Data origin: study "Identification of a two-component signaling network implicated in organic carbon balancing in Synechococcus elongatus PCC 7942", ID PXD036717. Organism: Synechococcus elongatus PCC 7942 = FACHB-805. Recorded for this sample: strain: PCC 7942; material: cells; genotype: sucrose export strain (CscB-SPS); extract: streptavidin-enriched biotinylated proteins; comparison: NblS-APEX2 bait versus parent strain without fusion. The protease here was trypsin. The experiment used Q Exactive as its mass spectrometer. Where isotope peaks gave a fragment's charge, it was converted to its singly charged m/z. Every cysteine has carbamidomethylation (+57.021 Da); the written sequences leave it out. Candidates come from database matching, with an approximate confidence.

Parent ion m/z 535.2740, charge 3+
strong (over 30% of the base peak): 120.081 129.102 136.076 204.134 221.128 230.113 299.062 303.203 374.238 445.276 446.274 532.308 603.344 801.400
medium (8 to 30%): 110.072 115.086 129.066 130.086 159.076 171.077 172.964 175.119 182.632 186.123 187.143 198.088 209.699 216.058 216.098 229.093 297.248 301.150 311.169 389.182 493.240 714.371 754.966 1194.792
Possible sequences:
  QSLTSGGNQQASAAVGK | 90%
Modifications: none; Elemental formula: C64H110N22O26; Theoretical neutral mass: 1602.7962 Da; Intensity explained: 51%; Protein match: Large ribosomal subunit protein uL18 (rplR, Q31L22); Location: 63-79; Neutral mass: 1602.800 Da; Order taken from the database: Q1-S2, L3-Q10, G16-K17
Explained peaks:
* 129.102 = y1-H2O
* 130.086 = y1-NH3
* 186.123 = y2-H2O
* 198.088 = b2-H2O
* 204.134 = y2
* 216.098 = b2
* 229.093 = GGN internal
* 230.113 = ASA internal
* 301.150 = ASAA internal
* 303.203 = y3
* 311.169 = b3-H2O
* 374.238 = y4
* 445.276 = y5
* 532.308 = y6
* 603.344 = y7
* 714.371 = y8-NH3